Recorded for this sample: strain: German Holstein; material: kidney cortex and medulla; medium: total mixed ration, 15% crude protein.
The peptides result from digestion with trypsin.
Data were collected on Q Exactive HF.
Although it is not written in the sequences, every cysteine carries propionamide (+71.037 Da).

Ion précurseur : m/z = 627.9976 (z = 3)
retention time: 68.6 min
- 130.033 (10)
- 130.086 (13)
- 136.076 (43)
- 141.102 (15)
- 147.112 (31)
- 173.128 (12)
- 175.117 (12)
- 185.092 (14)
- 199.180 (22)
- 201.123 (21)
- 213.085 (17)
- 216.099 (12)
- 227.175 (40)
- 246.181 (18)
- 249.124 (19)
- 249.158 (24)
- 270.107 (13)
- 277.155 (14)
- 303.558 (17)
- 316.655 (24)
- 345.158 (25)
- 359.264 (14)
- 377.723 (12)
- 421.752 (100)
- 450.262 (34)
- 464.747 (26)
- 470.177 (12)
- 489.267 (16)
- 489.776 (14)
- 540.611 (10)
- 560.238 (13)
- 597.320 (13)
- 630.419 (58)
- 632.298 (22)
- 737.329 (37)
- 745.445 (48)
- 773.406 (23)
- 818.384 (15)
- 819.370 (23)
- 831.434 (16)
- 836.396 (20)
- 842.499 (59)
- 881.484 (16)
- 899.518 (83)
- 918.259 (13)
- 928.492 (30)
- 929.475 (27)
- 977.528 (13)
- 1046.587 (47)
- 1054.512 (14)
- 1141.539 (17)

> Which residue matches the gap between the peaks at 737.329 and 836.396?
A gap of 99.067 fits valine (V), residue mass 99.068.

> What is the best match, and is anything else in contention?
LYNTCAVFGPDGTLLVK
Probability correct: 99%
Could also be: none

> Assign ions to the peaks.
[(147.112, "y1"), (246.181, "y2"), (359.264, "y3"), (630.419, "y6"), (745.445, "y7"), (842.499, "y8"), (421.752, "y8^2"), (899.518, "y9"), (450.262, "y9^2"), (1046.587, "y10"), (277.155, "b2"), (737.329, "b6"), (836.396, "b7"), (130.086, "y1-NH3"), (818.384, "b7-H2O"), (819.370, "b7-NH3"), (249.158, "a2"), (185.092, "internal PD-CO"), (199.180, "internal LL-CO"), (213.085, "internal PD"), (216.099, "internal NT"), (227.175, "internal LL"), (270.107, "internal GPD"), (345.158, "internal CAV"), (597.320, "internal PDGTLL"), (136.076, "Y immonium")]